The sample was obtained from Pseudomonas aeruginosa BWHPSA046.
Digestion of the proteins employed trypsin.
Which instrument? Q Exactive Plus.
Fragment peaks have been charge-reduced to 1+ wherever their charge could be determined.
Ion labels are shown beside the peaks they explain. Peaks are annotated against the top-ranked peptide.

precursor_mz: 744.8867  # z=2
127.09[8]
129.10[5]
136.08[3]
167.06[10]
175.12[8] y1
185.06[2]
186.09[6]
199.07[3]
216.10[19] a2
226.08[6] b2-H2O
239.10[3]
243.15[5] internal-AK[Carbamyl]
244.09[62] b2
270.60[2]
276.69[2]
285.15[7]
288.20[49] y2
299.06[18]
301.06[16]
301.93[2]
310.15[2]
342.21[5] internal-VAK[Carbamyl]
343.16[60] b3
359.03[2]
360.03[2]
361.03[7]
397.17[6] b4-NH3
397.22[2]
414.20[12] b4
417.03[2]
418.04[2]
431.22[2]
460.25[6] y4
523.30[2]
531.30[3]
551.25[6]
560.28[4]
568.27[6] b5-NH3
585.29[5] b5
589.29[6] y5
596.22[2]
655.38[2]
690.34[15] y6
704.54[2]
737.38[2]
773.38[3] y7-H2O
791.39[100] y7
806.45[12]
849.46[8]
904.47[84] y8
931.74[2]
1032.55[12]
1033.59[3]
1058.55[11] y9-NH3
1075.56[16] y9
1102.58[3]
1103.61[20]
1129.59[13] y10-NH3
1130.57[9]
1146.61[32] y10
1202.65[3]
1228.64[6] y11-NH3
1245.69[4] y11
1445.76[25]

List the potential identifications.
NEVAK[Carbamyl]ITTEGDLR
Reliability: fairly confident

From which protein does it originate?
Small ribosomal subunit protein uS13 (rpsM, Q9HWF7), residues 58 to 70.